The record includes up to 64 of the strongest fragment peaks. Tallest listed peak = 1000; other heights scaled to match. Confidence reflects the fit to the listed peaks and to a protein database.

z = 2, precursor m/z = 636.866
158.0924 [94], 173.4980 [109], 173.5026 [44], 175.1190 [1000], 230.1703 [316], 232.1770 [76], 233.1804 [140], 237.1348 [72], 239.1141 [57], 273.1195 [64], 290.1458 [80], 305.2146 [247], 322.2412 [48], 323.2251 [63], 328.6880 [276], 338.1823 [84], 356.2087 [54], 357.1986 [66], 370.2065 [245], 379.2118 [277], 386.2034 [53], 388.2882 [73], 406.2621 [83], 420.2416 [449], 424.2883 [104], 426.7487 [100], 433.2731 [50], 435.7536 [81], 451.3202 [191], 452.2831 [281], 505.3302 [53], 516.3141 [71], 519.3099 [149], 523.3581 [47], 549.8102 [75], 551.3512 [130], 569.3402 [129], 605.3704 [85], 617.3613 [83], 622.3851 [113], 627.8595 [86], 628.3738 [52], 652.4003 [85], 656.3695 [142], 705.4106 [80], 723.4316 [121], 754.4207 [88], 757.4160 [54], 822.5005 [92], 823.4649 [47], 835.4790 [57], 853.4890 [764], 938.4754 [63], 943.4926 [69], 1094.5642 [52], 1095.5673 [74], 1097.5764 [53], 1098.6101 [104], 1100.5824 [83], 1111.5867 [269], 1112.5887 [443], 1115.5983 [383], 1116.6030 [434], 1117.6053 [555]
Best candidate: [TMTpro]-DVHTLLDR - 0.99
Molecular formula: C49[13C]7H94N14[15N]2O17
Calculated mass: 1271.7158 Da
Cleavages seen: 7 of 7
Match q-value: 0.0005
Order not fixed by the main ion series: none
Peak assignments: y1 at 175.12, y2 at 290.15, y4 at 516.31, y5 at 617.36, y6 at 754.42, y7 at 853.49, b1 at 420.24, b2 at 519.31, b3 at 656.37, b4 at 757.42, b4++ at 379.21, b5++ at 435.75, b7 at 1098.61, b7++ at 549.81, y1-NH3 at 158.09, y2-NH3 at 273.12, y3-NH3 at 386.20, y7-H2O at 835.48, b4-H2O++ at 370.21, b5-H2O++ at 426.75, a3 at 628.37, prec-H2O++ at 627.86, internal VH at 237.13, internal HT at 239.11, internal VHT at 338.18, whole tag at 305.21

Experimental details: The sample was sourced from Rattus norvegicus. Experimental condition: material: whole brain. The peptides result from digestion with trypsin. Run on Orbitrap Fusion, fragmented with HCD.